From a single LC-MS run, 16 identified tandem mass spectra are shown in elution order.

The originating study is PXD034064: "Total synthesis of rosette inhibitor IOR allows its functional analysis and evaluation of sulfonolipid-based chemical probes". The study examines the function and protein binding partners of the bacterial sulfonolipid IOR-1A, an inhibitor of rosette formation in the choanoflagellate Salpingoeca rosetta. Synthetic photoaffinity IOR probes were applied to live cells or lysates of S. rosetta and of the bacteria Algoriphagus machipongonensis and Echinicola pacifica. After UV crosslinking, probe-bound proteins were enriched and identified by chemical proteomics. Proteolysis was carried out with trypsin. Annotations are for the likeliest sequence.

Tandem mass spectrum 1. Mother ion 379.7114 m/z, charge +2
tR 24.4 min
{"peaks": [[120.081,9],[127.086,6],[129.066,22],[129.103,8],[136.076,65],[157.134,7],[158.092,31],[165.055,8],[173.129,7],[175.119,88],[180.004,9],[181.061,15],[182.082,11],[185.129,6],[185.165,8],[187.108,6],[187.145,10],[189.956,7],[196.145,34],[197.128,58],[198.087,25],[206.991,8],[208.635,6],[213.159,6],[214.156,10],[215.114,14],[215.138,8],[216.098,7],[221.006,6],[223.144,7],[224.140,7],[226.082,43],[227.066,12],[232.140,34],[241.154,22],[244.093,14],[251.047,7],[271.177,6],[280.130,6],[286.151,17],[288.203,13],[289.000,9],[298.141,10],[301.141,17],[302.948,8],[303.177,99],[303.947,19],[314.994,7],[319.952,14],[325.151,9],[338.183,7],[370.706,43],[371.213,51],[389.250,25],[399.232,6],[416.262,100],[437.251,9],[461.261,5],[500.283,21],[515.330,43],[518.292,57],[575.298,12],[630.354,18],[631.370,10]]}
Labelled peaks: 175.119 y1 +R | 232.140 y2 +G | 303.177 y3 +A | 416.262 y4 +L | 208.635 y4^2 | 515.330 y5 +V | 630.354 y6 +D | 244.093 b2 +QD | 158.092 y1-NH3 | 215.114 y2-NH3 | 286.151 y3-NH3 | 399.232 y4-NH3 | 226.082 b2-H2O | 227.066 b2-NH3 | 325.151 b3-H2O | 216.098 a2 | 370.706 prec-H2O^2 | 129.066 int(AG) | 157.134 int(LA-CO) | 185.129 int(LA) | 185.165 int(VL-CO) | 213.159 int(VL)
Peptide call: QDVLAGR, 0.99
Modified residues: none
Theoretical neutral mass: 757.4083 Da
Precursor error: -0.0 ppm
Measured neutral mass: 757.408 Da

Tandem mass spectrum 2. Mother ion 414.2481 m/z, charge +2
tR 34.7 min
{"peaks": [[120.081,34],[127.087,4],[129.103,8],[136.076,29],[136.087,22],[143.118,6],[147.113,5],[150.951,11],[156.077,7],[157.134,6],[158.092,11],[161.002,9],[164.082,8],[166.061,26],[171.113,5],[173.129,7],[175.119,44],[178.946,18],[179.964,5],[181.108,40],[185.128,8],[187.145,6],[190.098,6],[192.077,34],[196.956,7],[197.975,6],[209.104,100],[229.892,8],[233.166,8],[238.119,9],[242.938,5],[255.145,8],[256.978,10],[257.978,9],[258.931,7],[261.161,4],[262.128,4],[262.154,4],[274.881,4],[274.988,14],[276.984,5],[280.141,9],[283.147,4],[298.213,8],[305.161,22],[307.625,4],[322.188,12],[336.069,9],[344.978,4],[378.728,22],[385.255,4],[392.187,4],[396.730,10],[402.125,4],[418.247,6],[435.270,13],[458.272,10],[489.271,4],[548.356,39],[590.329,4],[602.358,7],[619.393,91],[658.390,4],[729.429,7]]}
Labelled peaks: 175.119 y1 +R | 322.188 y2 +F | 435.270 y3 +I | 548.356 y4 +L | 619.393 y5 +A | 378.728 y6^2 +H | 209.104 b2 +AH | 280.141 b3 +A | 158.092 y1-NH3 | 305.161 y2-NH3 | 418.247 y3-NH3 | 262.128 b3-H2O | 181.108 a2 | 157.134 int(AL-CO) | 185.128 int(AL) | 233.166 int(IF-CO) | 261.161 int(IF) | 298.213 int(ALI) | 120.081 Imm-F
Peptide call: AHALIFR, 0.99
Modified residues: none
Theoretical neutral mass: 826.4814 Da
Precursor error: +0.4 ppm
Measured neutral mass: 826.482 Da

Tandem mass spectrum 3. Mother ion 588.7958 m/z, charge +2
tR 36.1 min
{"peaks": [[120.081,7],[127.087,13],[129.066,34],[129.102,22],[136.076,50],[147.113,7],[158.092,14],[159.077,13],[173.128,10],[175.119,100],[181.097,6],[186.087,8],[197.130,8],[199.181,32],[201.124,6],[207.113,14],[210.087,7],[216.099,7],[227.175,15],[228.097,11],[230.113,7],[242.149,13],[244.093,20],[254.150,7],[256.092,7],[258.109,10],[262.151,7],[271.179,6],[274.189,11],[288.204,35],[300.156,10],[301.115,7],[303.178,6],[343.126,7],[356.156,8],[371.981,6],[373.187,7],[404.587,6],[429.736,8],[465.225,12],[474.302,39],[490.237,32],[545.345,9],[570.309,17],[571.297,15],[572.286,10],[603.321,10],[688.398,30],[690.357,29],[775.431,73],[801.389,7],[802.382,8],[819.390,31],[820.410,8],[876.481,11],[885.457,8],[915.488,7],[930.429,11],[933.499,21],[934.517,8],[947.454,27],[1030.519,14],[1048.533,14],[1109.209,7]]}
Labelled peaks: 175.119 y1 +R | 274.189 y2 +V | 474.302 y4 +TV | 688.398 y6 +VD | 775.431 y7 +S | 876.481 y8 +T | 933.499 y9 +G | 1048.533 y10 +D | 129.066 b2 +GA | 244.093 b3 +D | 301.115 b4 +G | 158.092 y1-NH3 | 429.736 y8-H2O^2 | 915.488 y9-H2O | 1030.519 y10-H2O | 216.099 a3
Peptide call: GADGTSVDTVVR, 0.99
Modified residues: none
Theoretical neutral mass: 1175.5782 Da
Precursor error: -1.0 ppm
Measured neutral mass: 1175.577 Da
Probable co-eluting peptide: ILQESLGGNSR (2+, m/z 587.31): 227.175 b2 | 262.151 y2 | 490.237 y5 | 603.321 y6 | 690.357 y7 | 947.454 y9

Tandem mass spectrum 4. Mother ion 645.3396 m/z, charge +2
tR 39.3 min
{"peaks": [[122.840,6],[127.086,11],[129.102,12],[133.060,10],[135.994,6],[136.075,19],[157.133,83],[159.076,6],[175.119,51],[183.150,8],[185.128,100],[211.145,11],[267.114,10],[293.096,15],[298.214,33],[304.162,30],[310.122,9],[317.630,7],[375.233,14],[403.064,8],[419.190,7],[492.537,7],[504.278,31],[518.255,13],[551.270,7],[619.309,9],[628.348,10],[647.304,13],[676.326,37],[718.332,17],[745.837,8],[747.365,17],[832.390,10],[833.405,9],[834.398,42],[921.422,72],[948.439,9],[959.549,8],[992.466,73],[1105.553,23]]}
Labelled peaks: 175.119 y1 +R | 375.233 y3 +TV | 504.278 y4 +E | 619.309 y5 +D | 676.326 y6 +G | 747.365 y7 +A | 834.398 y8 +S | 921.422 y9 +S | 992.466 y10 +A | 1105.553 y11 +I | 185.128 b2 +AI | 298.214 b3 +I | 157.133 a2 | 159.076 int(AS)
Peptide call: AIIASSAGDETVR, 0.99
Modified residues: none
Theoretical neutral mass: 1288.6623 Da
Precursor error: +1.8 ppm
Measured neutral mass: 1288.665 Da

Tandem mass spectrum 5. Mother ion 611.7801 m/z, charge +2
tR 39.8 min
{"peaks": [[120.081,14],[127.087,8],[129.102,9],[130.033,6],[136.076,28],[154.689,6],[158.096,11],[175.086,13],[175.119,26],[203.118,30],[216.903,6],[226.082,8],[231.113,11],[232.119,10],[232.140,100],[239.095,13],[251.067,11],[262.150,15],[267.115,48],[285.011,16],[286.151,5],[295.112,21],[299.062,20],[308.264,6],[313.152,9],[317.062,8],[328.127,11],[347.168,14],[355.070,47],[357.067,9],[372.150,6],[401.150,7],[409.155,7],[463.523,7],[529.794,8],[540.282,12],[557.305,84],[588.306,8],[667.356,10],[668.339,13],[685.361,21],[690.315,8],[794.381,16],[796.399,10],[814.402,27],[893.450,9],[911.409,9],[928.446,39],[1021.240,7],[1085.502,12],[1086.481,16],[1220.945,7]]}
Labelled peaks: 175.119 y1 +R | 232.140 y2 +G | 347.168 y3 +D | 557.305 y5 +PL | 685.361 y6 +Q | 814.402 y7 +E | 928.446 y8 +N | 295.112 b2 +M(+15.99)F | 409.155 b3 +N | 540.282 y5-NH3 | 667.356 y6-H2O | 668.339 y6-NH3 | 796.399 y7-H2O | 911.409 y8-NH3 | 231.113 b2-CH4SO | 267.115 a2 | 372.150 int(NEQ) | 120.081 Imm-F
Peptide call: M(+15.99)FNEQPLDGR, 0.99
Modified residues: oxidation on M1
Theoretical neutral mass: 1221.5448 Da
Precursor error: +0.7 ppm
Measured neutral mass: 1221.546 Da

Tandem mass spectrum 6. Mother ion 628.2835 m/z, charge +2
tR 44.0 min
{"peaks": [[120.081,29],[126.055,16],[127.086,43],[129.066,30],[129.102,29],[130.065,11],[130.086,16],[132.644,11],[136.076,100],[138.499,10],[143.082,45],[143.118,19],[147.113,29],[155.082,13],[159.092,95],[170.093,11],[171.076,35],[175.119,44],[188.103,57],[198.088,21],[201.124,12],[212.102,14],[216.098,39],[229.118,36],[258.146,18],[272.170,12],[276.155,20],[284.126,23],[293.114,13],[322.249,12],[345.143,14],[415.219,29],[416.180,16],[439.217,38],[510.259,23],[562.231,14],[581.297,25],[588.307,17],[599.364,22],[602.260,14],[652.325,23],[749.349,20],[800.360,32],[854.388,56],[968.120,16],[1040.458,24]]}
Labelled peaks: 147.113 y1 +K | 276.155 y2 +E | 439.217 y3 +Y | 510.259 y4 +A | 581.297 y5 +A | 652.325 y6 +A | 854.388 y8 +SD | 1040.458 y9 +W | 216.098 b2 +NT | 129.102 y1-H2O | 130.086 y1-NH3 | 258.146 y2-H2O | 749.349 y7-H2O | 198.088 b2-H2O | 188.103 a2 | 143.082 int(AA) | 293.114 int(YE) | 345.143 int(SDAA) | 136.076 Imm-Y | 159.092 Imm-W
Peptide call: NTWSDAAAYEK, 0.99
Modified residues: none
Theoretical neutral mass: 1254.5517 Da
Precursor error: +0.6 ppm
Measured neutral mass: 1254.552 Da

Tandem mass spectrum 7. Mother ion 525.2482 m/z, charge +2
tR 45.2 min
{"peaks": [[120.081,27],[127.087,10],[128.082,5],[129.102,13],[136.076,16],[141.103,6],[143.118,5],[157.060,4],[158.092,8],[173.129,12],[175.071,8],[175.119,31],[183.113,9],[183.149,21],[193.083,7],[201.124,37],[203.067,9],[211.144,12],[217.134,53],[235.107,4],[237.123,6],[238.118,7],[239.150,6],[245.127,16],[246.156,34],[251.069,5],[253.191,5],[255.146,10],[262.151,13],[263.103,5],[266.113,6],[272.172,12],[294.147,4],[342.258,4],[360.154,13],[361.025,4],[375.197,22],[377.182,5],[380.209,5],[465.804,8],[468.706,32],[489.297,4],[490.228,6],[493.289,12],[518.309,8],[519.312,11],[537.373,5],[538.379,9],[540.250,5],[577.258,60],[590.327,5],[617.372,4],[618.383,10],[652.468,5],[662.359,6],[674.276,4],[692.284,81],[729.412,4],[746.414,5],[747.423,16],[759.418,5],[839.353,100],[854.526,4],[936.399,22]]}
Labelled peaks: 175.119 y1 +R | 246.156 y2 +A | 375.197 y3 +E | 490.228 y4 +D | 577.258 y5 +S | 692.284 y6 +D | 839.353 y7 +F | 936.399 y8 +P | 468.706 y8^2 | 211.144 b2 +LP | 158.092 y1-NH3 | 674.276 y6-H2O | 183.149 a2 | 175.071 int(DS-CO) | 203.067 int(DS) | 217.134 int(PF-CO) | 235.107 int(FD-CO) | 245.127 int(PF) | 263.103 int(FD) | 360.154 int(PFD) | 120.081 Imm-F
Peptide call: LPFDSDEAR, 0.99
Modified residues: none
Theoretical neutral mass: 1048.4825 Da
Precursor error: -0.7 ppm
Measured neutral mass: 1048.482 Da

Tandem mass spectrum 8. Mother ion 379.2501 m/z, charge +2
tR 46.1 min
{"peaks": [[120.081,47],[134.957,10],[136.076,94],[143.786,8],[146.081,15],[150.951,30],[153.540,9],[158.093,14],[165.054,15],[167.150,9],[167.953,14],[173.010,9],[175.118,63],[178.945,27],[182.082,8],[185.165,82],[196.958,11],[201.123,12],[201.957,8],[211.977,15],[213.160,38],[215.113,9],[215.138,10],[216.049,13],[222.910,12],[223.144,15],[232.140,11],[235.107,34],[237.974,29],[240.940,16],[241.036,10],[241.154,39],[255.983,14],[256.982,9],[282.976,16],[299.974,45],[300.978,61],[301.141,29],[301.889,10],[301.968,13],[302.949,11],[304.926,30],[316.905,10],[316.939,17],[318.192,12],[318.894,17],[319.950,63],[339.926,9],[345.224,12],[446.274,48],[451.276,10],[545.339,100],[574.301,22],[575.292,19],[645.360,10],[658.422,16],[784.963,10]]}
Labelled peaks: 175.118 y1 +R | 232.140 y2 +G | 345.224 y3 +L | 446.274 y4 +T | 545.339 y5 +V | 658.422 y6 +L | 213.160 b2 +VL | 158.093 y1-NH3 | 215.113 y2-NH3 | 185.165 a2
Peptide call: VLVTLGR, 0.99
Modified residues: none
Theoretical neutral mass: 756.4858 Da
Precursor error: -0.2 ppm
Measured neutral mass: 756.486 Da

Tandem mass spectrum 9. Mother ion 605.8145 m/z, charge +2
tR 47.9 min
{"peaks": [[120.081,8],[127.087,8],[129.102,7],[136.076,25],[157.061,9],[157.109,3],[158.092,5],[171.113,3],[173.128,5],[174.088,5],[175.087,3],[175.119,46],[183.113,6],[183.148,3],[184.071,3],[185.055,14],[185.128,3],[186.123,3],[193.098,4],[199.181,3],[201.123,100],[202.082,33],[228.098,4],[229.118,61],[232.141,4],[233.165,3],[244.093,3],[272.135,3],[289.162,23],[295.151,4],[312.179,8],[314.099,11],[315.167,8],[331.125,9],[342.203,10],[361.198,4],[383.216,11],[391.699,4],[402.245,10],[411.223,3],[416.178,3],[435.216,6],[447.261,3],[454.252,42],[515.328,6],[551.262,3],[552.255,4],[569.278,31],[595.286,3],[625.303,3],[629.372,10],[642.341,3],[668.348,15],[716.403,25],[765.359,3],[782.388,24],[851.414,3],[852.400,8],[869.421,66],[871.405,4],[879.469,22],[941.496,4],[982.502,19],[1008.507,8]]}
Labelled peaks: 175.119 y1 +R | 312.179 y2 +H | 383.216 y3 +A | 454.252 y4 +A | 569.278 y5 +D | 668.348 y6 +V | 782.388 y7 +N | 391.699 y7^2 | 869.421 y8 +S | 435.216 y8^2 | 982.502 y9 +L | 229.118 b2 +DL | 342.203 b3 +L | 642.341 b6 +SNV | 157.109 y1-H2O | 158.092 y1-NH3 | 295.151 y2-NH3 | 551.262 y5-H2O | 552.255 y5-NH3 | 765.359 y7-NH3 | 851.414 y8-H2O | 852.400 y8-NH3 | 411.223 b4-H2O | 201.123 a2 | 174.088 int(SN-CO) | 184.071 int(SN-H2O) | 202.082 int(SN) | 315.167 int(LSN) | 416.178 int(SNVD)
Peptide call: DLLSNVDAAHR, 0.99
Modified residues: none
Theoretical neutral mass: 1209.6102 Da
Precursor error: +3.5 ppm
Measured neutral mass: 1209.614 Da

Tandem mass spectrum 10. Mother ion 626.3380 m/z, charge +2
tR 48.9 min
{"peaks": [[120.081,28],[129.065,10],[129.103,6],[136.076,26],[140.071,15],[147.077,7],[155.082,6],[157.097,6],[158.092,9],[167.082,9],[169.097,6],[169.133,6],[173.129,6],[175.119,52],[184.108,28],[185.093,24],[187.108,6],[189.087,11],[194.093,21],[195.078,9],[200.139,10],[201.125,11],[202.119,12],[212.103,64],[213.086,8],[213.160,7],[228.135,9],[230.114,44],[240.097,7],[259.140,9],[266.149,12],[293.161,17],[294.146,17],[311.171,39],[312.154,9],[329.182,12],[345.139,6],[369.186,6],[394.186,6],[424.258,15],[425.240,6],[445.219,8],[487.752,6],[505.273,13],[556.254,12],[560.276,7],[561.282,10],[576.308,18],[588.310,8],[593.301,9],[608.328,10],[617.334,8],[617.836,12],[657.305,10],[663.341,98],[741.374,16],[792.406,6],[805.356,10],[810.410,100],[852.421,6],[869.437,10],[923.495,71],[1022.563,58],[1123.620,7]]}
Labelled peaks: 175.119 y1 +R | 505.273 y4 +TQT | 576.308 y5 +A | 663.341 y6 +S | 810.410 y7 +F | 923.495 y8 +L | 1022.563 y9 +V | 1123.620 y10 +T | 230.114 b2 +QT | 329.182 b3 +V | 158.092 y1-NH3 | 259.140 y2-NH3 | 792.406 y7-H2O | 212.103 b2-H2O | 213.086 b2-NH3 | 311.171 b3-H2O | 312.154 b3-NH3 | 424.258 b4-H2O | 425.240 b4-NH3 | 202.119 a2 | 617.334 prec-H2O^2 | 173.129 int(TV-CO) | 201.125 int(TV) | 213.160 int(VL) | 120.081 Imm-F | 617.836 prec-H2O^2 M+1
Peptide call: QTVLFSATQTR, 0.99
Modified residues: none
Theoretical neutral mass: 1250.6619 Da
Precursor error: -0.4 ppm
Measured neutral mass: 1250.661 Da

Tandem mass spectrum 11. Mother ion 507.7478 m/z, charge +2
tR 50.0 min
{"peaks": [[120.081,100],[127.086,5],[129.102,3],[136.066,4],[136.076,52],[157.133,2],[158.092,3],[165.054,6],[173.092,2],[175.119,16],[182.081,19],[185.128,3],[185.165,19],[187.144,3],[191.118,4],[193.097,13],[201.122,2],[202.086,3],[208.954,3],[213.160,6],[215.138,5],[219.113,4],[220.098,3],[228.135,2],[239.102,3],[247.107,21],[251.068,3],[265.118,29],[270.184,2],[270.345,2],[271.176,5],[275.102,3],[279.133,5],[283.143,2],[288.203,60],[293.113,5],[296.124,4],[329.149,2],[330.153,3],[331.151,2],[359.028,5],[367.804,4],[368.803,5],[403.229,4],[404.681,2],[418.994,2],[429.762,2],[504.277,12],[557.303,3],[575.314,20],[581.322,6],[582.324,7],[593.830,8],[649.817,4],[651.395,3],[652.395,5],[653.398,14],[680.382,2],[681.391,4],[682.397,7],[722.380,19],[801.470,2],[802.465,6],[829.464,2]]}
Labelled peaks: 175.119 y1 +R | 288.203 y2 +I | 403.229 y3 +D | 504.277 y4 +T | 575.314 y5 +A | 722.380 y6 +F | 293.113 b2 +EY | 158.092 y1-NH3 | 271.176 y2-NH3 | 557.303 y5-H2O | 275.102 b2-H2O | 265.118 a2 | 173.092 int(AT) | 191.118 int(FA-CO) | 219.113 int(FA) | 120.081 Imm-F | 136.076 Imm-Y
Peptide call: EYFATDIR, 0.99
Modified residues: none
Theoretical neutral mass: 1013.4818 Da
Precursor error: -0.8 ppm
Measured neutral mass: 1013.481 Da

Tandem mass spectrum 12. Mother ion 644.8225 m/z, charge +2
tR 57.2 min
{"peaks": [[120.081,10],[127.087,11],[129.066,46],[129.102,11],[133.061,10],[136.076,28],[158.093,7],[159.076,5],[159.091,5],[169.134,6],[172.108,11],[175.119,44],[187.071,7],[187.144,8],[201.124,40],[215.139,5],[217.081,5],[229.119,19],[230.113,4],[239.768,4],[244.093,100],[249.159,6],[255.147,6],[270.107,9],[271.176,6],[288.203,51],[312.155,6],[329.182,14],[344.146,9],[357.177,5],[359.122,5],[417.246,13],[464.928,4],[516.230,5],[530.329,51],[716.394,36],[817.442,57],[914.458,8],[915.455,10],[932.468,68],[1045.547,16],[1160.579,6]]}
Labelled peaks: 175.119 y1 +R | 288.203 y2 +I | 417.246 y3 +E | 530.329 y4 +I | 716.394 y6 +AD | 817.442 y7 +T | 932.468 y8 +D | 1045.547 y9 +L | 1160.579 y10 +D | 129.066 b2 +GA | 244.093 b3 +D | 357.177 b4 +L | 158.093 y1-NH3 | 271.176 y2-NH3 | 914.458 y8-H2O | 329.182 a4 | 159.076 int(AD-CO) | 187.071 int(AD) | 201.124 int(DL-CO) | 217.081 int(DT) | 229.119 int(DL) | 344.146 int(DLD)
Peptide call: GADLDTADIEIR, 0.99
Modified residues: none
Theoretical neutral mass: 1287.6307 Da
Precursor error: -0.2 ppm
Measured neutral mass: 1287.630 Da

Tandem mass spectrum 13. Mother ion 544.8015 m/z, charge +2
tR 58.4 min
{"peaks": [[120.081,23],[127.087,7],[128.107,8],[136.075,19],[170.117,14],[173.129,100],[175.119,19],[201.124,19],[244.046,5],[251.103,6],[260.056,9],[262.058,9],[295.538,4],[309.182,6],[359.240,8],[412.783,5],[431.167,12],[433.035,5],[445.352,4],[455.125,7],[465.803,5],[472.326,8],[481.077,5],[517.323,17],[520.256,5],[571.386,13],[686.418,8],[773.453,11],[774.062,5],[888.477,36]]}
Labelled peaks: 175.119 y1 +R | 359.240 y3 +LA | 472.326 y4 +L | 571.386 y5 +V | 686.418 y6 +D | 773.453 y7 +S | 888.477 y8 +D | 201.124 b2 +SL | 173.129 a2
Peptide call: SLDSDVLLAR, 0.99
Modified residues: none
Theoretical neutral mass: 1087.5873 Da
Precursor error: +1.0 ppm
Measured neutral mass: 1087.588 Da

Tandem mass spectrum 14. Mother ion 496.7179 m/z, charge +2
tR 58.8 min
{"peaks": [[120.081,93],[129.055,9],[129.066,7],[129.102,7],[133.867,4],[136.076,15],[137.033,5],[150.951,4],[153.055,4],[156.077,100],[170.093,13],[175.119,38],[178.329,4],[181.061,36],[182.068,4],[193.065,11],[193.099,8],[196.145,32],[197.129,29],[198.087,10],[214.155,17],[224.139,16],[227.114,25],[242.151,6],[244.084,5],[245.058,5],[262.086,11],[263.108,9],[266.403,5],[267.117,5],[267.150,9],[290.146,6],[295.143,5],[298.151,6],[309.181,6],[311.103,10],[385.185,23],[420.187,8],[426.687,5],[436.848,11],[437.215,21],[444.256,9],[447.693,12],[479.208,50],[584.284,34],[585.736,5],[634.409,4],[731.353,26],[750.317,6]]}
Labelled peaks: 175.119 y1 +R | 290.146 y2 +D | 437.215 y3 +F | 584.284 y4 +F | 731.353 y5 +F | 262.086 b2 +NM(+15.99) | 420.187 y3-NH3 | 198.087 b2-CH4SO | 245.058 b2-NH3 | 120.081 Imm-F
Peptide call: NM(+15.99)FFFDR, 0.99
Modified residues: oxidation on M2
Theoretical neutral mass: 991.4222 Da
Precursor error: -0.9 ppm
Measured neutral mass: 991.421 Da

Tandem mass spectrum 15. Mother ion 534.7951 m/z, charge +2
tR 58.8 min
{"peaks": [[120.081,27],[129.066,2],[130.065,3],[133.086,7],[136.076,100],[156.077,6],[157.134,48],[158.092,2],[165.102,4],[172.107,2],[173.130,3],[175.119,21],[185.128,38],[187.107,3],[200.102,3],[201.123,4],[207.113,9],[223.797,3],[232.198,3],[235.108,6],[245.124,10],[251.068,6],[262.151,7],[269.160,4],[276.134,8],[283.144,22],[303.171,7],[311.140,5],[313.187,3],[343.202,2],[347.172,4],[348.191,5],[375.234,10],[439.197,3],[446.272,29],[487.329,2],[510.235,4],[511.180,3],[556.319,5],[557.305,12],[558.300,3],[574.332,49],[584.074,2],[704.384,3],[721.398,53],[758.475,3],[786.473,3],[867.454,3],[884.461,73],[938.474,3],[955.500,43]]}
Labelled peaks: 175.119 y1 +R | 262.151 y2 +S | 375.234 y3 +L | 446.272 y4 +A | 574.332 y5 +Q | 721.398 y6 +F | 884.461 y7 +Y | 955.500 y8 +A | 185.128 b2 +IA | 348.191 b3 +Y | 158.092 y1-NH3 | 245.124 y2-NH3 | 556.319 y5-H2O | 557.305 y5-NH3 | 938.474 y8-NH3 | 157.134 a2 | 172.107 int(QA-CO) | 173.130 int(LS-CO) | 200.102 int(QA) | 201.123 int(LS) | 207.113 int(AY-CO) | 235.108 int(AY) | 276.134 int(FQ) | 283.144 int(YF-CO) | 311.140 int(YF) | 313.187 int(QAL) | 347.172 int(FQA) | 439.197 int(YFQ) | 510.235 int(AYFQ) | 120.081 Imm-F | 136.076 Imm-Y
Peptide call: IAYFQALSR, 0.99
Modified residues: none
Theoretical neutral mass: 1067.5764 Da
Precursor error: -0.7 ppm
Measured neutral mass: 1067.576 Da

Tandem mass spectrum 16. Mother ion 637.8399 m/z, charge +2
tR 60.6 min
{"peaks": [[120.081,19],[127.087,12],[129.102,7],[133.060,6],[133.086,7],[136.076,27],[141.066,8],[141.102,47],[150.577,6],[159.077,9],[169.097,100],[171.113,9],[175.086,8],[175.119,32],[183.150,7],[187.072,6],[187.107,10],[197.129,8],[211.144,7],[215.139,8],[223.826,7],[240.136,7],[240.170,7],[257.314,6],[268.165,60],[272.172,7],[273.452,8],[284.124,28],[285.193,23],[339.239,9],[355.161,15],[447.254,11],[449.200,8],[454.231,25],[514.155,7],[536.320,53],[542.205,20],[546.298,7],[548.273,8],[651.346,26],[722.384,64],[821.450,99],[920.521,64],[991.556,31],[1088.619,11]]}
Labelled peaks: 175.119 y1 +R | 536.320 y4 +YVV | 651.346 y5 +D | 722.384 y6 +A | 821.450 y7 +V | 920.521 y8 +V | 991.556 y9 +A | 1088.619 y10 +P | 187.072 b2 +AD | 284.124 b3 +P | 355.161 b4 +A | 454.231 b5 +V | 159.077 a2 | 141.102 int(PA-CO) | 169.097 int(PA) | 171.113 int(AV) | 268.165 int(PAV) | 449.200 int(VADY) | 136.076 Imm-Y
Peptide call: ADPAVVADYVVR, 0.99
Modified residues: none
Theoretical neutral mass: 1273.6667 Da
Precursor error: -1.1 ppm
Measured neutral mass: 1273.665 Da